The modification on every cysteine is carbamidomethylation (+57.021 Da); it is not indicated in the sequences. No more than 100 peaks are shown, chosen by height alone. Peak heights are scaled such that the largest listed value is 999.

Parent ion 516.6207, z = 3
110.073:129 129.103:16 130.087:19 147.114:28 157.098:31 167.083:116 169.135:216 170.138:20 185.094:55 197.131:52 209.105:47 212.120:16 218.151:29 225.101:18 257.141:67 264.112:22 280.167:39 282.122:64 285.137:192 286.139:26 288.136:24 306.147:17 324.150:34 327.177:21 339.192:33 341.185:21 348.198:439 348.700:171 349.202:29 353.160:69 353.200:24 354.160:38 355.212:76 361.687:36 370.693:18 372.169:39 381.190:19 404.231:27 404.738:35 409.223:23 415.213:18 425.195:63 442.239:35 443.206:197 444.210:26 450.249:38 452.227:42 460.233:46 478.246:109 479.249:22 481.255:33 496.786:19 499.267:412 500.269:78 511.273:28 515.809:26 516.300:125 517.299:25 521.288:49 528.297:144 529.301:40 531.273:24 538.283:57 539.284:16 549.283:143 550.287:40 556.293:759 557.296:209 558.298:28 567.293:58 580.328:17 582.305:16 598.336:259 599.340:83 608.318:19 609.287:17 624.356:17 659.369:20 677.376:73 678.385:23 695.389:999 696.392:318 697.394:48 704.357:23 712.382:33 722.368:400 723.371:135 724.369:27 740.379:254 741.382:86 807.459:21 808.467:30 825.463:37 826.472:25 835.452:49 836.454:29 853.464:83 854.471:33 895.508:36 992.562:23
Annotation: 147.114 y1+; 218.151 y2+; 355.212 y3+; 499.267 y5+; 598.336 y6+; 695.389 y7+; 348.198 y7++; 808.467 y8+; 404.738 y8++; 895.508 y9+; 992.562 y10+; 496.786 y10++; 285.137 b2+; 372.169 b3+; 443.206 b4+; 556.293 b5+; 327.177 b6++; 740.379 b7+; 370.693 b7++; 853.464 b8+; 129.103 y1-H2O+; 130.087 y1-NH3+; 481.255 y5-H2O+; 580.328 y6-H2O+; 677.376 y7-H2O+; 339.192 y7-H2O++; 425.195 b4-H2O+; 538.283 b5-H2O+; 722.368 b7-H2O+; 361.687 b7-H2O++; 835.452 b8-H2O+; 257.141 a2+; 415.213 a4+; 528.297 a5+; 712.382 a7+; 157.098 int VG; 167.083 int PS-H2O; 169.135 int PV-CO; 185.094 int PS; 197.131 int PV; 209.105 int HA; 225.101 int SH; 264.112 int GSH-H2O; 282.122 int GSH; 288.136 int FSA-H2O; 306.147 int FSA; 341.185 int PVGS; 353.160 int GSHA; 381.190 int VGSH; 478.246 int PVGSH; 549.283 int PVGSHA; 110.073 Imm-H; 170.138 int PV-CO 13C; 286.139 b2+ 13C; 348.700 y7++ 13C; 349.202 y7++ 13C2; 444.210 b4+ 13C; 479.249 int PVGSH 13C; 500.269 y5+ 13C; 529.301 a5+ 13C; 539.284 b5-H2O+ 13C; 550.287 int PVGSHA 13C; 557.296 b5+ 13C; 558.298 b5+ 13C2; 599.340 y6+ 13C; 678.385 y7-H2O+ 13C; 696.392 y7+ 13C; 697.394 y7+ 13C2; 723.371 b7-H2O+ 13C; 724.369 b7-H2O+ 13C2; 741.382 b7+ 13C; 836.454 b8-H2O+ 13C; 854.471 b8+ 13C
Best hit: HFSALPSLPVGSHAK [99%]
PTMs: none
Elemental formula: C71H110N20O19
Mass error: +9.5 ppm
Explained intensity: 90%
From protein: Gastric inhibitory polypeptide (GIP, P09681)
Protein positions: 27-41
Protein's organism: Homo sapiens
Order taken from the database: H1-F2, G11-S12

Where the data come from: The biological material was derived from Homo sapiens. Peptides were fragmented with HCD.